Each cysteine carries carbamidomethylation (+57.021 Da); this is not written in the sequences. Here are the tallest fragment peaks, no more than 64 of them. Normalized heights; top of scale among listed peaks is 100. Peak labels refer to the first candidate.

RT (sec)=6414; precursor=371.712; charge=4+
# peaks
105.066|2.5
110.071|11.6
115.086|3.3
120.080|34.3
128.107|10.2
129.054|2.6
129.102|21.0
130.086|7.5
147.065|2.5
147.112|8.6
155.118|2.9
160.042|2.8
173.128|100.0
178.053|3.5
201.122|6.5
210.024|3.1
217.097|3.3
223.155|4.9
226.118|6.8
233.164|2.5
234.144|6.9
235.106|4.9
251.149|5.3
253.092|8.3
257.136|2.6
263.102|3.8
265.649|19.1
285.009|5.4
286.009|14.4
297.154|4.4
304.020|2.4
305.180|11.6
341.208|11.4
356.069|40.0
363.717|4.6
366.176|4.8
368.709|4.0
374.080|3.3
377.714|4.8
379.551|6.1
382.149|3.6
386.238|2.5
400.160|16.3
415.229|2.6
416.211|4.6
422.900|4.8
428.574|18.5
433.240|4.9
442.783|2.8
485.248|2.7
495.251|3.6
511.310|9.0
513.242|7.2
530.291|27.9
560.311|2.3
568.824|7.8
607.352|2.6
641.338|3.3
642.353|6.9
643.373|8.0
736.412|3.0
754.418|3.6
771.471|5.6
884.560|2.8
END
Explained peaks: y1 +K at 147.112 | y2 +S at 234.144 | y3 +A at 305.180 | y4 +Q at 433.240 | y5 +P at 530.291 | y5^2+ at 265.649 | y6 +L at 643.373 | y7 +K at 771.471 | y7^2+ at 386.238 | y8 +I at 884.560 | y8^2+ at 442.783 | y9^2+ +H at 511.310 | y9^3+ at 341.208 | y10^2+ +D at 568.824 | y10^3+ at 379.551 | y11^2+ +F at 642.353 | y11^3+ at 428.574 | b2 +SI at 201.122 | y1-18 at 129.102 | y1-17 at 130.086 | y4-18 at 415.229 | y4-17 at 416.211 | y5-17^2+ at 257.136 | y10-17^2+ at 560.311 | a2 at 173.128 | int(HI-28) at 223.155 | int(PQ) at 226.118 | int(FD-28) at 235.106 | int(HI) at 251.149 | int(DH) at 253.092 | int(FD) at 263.102 | int(PQA) at 297.154 | int(DHI) at 366.176 | int(FDH) at 400.160 | int(IFDH) at 513.242 | imm H at 110.071 | imm F at 120.080
Leading candidate: SIFDHIKLPQASK - secure
Elemental formula: C68H110N18O19; Explained intensity: 74%; Cleavages seen: 11 of 12; From protein: Bcl-2-associated transcription factor 1 (BCLAF1, Q9NYF8); Taxon: Homo sapiens; Precursor neutral mass: 1482.819 Da; Order taken from the database: S1-I2

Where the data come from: The study covers Homo sapiens and Mus musculus. Protein digestion was performed with trypsin. The instrument was Q Exactive.